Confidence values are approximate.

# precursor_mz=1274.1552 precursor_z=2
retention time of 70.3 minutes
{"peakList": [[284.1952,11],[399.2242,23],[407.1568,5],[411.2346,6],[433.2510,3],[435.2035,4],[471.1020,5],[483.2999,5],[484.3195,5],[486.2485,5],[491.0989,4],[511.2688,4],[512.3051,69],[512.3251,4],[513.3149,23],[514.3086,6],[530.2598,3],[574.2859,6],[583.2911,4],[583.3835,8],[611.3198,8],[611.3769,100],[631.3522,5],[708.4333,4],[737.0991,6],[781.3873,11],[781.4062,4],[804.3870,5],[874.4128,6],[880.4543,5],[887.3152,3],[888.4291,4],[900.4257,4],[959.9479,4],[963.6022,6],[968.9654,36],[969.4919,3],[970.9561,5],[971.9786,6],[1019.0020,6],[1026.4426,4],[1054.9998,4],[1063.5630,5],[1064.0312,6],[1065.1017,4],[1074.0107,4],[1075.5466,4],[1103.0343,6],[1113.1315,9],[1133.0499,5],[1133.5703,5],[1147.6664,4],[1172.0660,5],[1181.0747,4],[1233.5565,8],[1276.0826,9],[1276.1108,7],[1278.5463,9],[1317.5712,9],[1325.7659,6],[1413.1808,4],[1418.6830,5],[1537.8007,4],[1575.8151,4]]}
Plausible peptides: {"[Carbamidomethyl]-ILDIVPPTFSALC[Carbamidomethyl]PANPTC[Carbamidomethyl]IYK": "low"}
Observed mass: 2546.296 Da
Marked peaks:
m/z 611.38: b(5)
m/z 512.31: b(4)
m/z 968.97: y(17)++
m/z 399.22: b(3)
m/z 284.20: b(2)
m/z 781.39: y(6)
m/z 583.38: a(5)
m/z 583.29: y(4)
m/z 959.95: y(17)-H2O++
m/z 708.43: b(6)
m/z 530.26: PPTFS internal

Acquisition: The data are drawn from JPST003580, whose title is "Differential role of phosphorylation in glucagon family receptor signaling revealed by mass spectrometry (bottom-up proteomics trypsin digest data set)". Origin (species): Homo sapiens. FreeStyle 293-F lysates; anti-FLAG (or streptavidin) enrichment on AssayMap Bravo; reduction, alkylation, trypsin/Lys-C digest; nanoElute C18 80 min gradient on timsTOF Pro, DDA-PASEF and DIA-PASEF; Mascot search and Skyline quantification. The sample: strain: FreeStyle 293-F; material: cells; treatment: biotinylated GCGR antagonist; dose: 1 µM; time: 10 min. Enzyme used for proteolysis: trypsin.